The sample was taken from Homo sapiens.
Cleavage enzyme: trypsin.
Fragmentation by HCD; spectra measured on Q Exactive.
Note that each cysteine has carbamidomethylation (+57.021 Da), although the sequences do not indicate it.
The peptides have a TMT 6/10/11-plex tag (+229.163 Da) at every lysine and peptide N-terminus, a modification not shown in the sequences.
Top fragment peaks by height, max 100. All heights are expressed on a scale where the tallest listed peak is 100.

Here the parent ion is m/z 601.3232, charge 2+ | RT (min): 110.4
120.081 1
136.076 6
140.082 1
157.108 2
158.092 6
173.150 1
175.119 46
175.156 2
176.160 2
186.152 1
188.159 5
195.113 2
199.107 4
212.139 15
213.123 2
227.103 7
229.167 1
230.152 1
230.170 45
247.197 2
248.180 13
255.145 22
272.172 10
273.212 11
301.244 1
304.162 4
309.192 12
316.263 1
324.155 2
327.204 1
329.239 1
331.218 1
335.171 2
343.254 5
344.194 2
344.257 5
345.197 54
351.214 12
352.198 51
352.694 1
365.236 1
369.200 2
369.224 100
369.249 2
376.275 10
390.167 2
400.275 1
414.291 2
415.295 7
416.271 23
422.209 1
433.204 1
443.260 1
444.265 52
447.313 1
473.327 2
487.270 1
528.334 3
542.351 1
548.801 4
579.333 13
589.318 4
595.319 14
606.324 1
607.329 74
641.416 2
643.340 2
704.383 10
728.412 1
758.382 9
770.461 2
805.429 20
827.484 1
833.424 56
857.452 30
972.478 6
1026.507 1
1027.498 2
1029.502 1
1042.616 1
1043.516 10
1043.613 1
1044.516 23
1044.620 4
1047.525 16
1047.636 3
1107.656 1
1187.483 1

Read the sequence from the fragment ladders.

The precursor appears at m/z 601.3232 with charge 2+; its neutral mass is 1200.632 Da.

We read the y series from the C-terminus, starting from water plus a proton (19.018):
y1 175.119: +156.101 = R
y2 272.172: +97.053 = P
y3 369.224: +97.052 = P
y5 595.319: +226.095 = possibly E + P (order not shown)
y6 758.382: +163.063 = Y
y7 857.452: +99.070 = V
Step from the last y ion to MH+: 344.19 = D with the terminal +229.16

From a start of one proton (1.007), the b ions read from the N-terminal end:
b1 345.197: +344.190 = D with the terminal +229.16
b2 444.265: +99.068 = V
b3 607.329: +163.064 = Y
b4 704.383: +97.054 = P
b5 833.424: +129.041 = E
From the end of the b ladder to the whole peptide (MH+, less water): 350.20 = a gap, left open

Spectrum assigned to DVYPEPPR (calc. 1200.634 Da).

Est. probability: 99%
Peaks accounted for:
136.076,imm(Y)
157.108,y1-H2O+
158.092,y1-NH3+
175.119,y1+
195.113,PP internal
199.107,PE-CO internal
227.103,PE internal
230.170,whole tag
255.145,y2-NH3+
272.172,y2+
324.155,PEP internal
345.197,b1+
351.214,y3-H2O+
352.198,y3-NH3+
369.224,y3+
390.167,YPE internal
416.271,a2+
444.265,b2+
579.333,a3+
589.318,b3-H2O+
595.319,y5+
607.329,b3+
704.383,b4+
758.382,y6+
805.429,a5+
833.424,b5+
857.452,y7+